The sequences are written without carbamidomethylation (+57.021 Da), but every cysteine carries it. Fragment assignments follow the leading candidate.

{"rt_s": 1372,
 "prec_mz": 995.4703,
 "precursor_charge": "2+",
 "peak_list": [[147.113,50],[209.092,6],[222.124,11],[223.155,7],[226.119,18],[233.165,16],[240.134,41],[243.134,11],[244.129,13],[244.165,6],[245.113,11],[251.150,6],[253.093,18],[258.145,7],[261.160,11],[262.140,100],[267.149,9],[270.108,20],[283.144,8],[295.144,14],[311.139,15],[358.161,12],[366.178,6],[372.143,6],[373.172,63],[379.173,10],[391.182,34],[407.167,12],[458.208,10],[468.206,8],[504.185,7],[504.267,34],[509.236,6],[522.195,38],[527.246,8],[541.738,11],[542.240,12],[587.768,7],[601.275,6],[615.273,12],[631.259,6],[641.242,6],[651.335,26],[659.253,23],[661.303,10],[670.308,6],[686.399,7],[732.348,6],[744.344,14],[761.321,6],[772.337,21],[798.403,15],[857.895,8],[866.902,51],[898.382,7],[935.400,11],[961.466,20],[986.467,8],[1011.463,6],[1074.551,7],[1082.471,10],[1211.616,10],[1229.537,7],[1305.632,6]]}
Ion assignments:
ion	m/z
y1	147.113
int. HI-CO	223.155
int. FL-CO	233.165
b2-H2O	240.134
int. LE	243.134
y2-H2O	244.129
y2-NH3	245.113
int. HI	251.150
int. DH	253.093
b2	258.145
int. FL	261.160
y2	262.140
int. FF-CO	267.149
int. PGD	270.108
int. YF-CO	283.144
int. FF	295.144
int. YF	311.139
int. LED	358.161
int. DHI	366.178
y3-H2O	373.172
y3	391.182
int. PGDH	407.167
int. YFF	458.208
y4	504.267
b5-H2O	509.236
int. PGDHD	522.195
b5	527.246
b10-H2O^2+	587.768
y5	651.335
int. PGDHDH	659.253
b11-H2O^2+	661.303
b11^2+	670.308
y11^2+	732.348
b7-H2O	761.321
y6	798.403
y14-H2O^2+	857.895
y14^2+	866.902
b8-H2O	898.382
y7	961.466
precursor-H2O^2+	986.467
b9-H2O	1011.463
y8	1074.551
y9	1211.616
Potential peptides: {"EKPGDHDHIYFFLEDK": 0.99}
Mods: none; Formula: C92H128N22O28; Monoisotopic mass: 1988.9268 Da; Share of listed intensity explained: 80%; Cleavages seen: 11 of 15; Observed mass: 1988.926 Da; Order not shown by the fragments: E1-K2, P3-D5, H6-D7

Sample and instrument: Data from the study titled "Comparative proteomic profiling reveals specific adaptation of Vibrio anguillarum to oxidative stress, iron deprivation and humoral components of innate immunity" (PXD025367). Recorded for this sample: organism: Vibrio anguillarum. The protease here was trypsin. Peptides were fragmented with HCD and the spectra were recorded on Q Exactive.